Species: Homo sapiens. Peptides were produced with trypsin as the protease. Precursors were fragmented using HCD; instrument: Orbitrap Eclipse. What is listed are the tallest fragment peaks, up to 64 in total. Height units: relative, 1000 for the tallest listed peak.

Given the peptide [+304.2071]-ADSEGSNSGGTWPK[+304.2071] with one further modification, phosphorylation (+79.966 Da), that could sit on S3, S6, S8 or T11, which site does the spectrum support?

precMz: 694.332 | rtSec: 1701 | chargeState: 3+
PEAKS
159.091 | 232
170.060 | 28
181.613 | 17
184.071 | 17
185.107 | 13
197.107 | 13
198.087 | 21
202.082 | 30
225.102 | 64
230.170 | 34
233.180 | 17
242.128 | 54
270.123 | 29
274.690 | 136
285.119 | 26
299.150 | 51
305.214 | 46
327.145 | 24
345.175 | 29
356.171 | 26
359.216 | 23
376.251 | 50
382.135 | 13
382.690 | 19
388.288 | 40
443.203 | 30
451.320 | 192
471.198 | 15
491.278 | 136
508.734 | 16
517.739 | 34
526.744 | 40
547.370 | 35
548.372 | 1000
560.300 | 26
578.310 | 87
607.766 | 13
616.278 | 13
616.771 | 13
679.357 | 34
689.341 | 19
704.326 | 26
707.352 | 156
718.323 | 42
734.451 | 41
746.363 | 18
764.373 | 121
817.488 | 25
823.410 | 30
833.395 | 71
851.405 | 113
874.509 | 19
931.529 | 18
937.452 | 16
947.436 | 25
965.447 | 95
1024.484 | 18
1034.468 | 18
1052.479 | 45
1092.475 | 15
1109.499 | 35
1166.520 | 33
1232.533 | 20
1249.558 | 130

The ions b8 at 1052.479, b9 at 1109.499 and b10 at 1166.520 fit T11 and not S8. Localization to T11 is in line with b6 at 851.405, b7 at 965.447 and b8 at 1052.479; localization to S6 is not. When tested against b4 at 707.352, b5 at 764.373 and b6 at 851.405, the placement at T11 holds and the placement at S3 does not. T11 bears the modification, and the peptide is [+304.2071]-ADSEGSNSGGT[+79.9663]WPK[+304.2071].

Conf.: 0.99
Peak annotations: 451.320 = y1; 548.372 = y2; 274.690 = y2²⁺; 734.451 = y3; 376.251 = b1; 491.278 = b2; 578.310 = b3; 707.352 = b4; 764.373 = b5; 851.405 = b6; 965.447 = b7; 1052.479 = b8; 1109.499 = b9; 1166.520 = b10; 359.216 = y3-NH3²⁺; 817.488 = y4-H3PO4; 874.509 = y5-H3PO4; 931.529 = y6-H3PO4; 560.300 = b3-H2O; 689.341 = b4-H2O; 746.363 = b5-H2O; 833.395 = b6-H2O; 947.436 = b7-H2O; 1034.468 = b8-H2O; 1092.475 = b9-NH3; 1249.558 = b11-H3PO4; 679.357 = a4; 823.410 = a6; 937.452 = a7; 1024.484 = a8; 184.071 = int(SN-H2O); 202.082 = int(SN); 159.091 = Imm-W; 305.214 = tag ion